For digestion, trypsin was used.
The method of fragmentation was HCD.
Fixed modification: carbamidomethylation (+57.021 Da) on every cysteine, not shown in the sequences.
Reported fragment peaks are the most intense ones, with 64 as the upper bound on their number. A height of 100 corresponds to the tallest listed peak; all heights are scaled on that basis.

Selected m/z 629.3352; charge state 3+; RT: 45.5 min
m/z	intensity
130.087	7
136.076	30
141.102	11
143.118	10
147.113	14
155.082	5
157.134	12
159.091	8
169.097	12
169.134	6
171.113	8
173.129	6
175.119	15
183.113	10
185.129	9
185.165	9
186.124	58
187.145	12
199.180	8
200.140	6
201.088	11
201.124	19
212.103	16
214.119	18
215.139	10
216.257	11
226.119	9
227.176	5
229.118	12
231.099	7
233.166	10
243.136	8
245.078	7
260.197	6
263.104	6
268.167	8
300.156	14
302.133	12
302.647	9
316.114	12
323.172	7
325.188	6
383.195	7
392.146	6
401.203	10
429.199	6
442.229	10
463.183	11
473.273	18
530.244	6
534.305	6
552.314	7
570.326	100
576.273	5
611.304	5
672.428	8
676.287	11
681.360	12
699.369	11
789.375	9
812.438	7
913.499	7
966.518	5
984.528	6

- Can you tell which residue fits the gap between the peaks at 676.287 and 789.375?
  Peak-to-peak difference 113.088; matches leucine or isoleucine (L/I), residue mass 113.084.

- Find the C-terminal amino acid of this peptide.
  It is lysine (K).

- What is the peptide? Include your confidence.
  NVFDEAILATLEPPQTK (0.99)

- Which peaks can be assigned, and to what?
  - y1-17, 130.087
- y1, 147.113
- a2, 186.124
- b2, 214.119
- internal DEA, 316.114
- internal PPQ, 323.172
- internal FDE, 392.146
- internal DEAI, 429.199
- internal FDEA, 463.183
- y4, 473.273
- y5-18, 552.314
- y5, 570.326
- b6, 676.287
- y6-18, 681.360
- y6, 699.369
- b7, 789.375
- y7, 812.438
- y8, 913.499
- y9-18, 966.518
- y9, 984.528